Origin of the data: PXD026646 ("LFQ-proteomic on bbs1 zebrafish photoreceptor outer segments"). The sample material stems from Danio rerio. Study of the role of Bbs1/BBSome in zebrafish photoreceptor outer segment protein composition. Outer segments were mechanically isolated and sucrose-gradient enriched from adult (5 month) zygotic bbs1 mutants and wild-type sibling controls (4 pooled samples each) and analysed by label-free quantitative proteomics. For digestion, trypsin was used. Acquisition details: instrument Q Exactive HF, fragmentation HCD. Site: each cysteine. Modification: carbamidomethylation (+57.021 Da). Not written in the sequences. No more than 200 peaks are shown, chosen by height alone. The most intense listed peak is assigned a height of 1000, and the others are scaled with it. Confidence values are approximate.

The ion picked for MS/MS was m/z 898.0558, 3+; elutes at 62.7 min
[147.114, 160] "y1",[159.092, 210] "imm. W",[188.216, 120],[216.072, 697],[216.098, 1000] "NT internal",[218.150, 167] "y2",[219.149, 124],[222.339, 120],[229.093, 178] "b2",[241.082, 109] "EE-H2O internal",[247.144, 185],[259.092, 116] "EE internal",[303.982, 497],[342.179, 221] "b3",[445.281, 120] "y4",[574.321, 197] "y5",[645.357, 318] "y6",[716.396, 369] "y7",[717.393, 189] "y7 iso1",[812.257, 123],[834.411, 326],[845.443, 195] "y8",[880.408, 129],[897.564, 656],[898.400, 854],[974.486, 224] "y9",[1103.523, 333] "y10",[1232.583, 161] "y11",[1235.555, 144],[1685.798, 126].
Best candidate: NNLQEENTWSDEEEEEAAEQVAK (99%)
PTMs: none | Molecular formula: C110H166N30O49 | Error: +1.3 ppm | Explained intensity: 51% | Cleavages seen: 12 of 22 | Protein match: RD3 domain-containing protein (wu:fk56e01, A3KNK2) | Residues: 176-198 | Organism: Danio rerio | Residues whose order the peaks leave open: Q4-E12, Q20-V21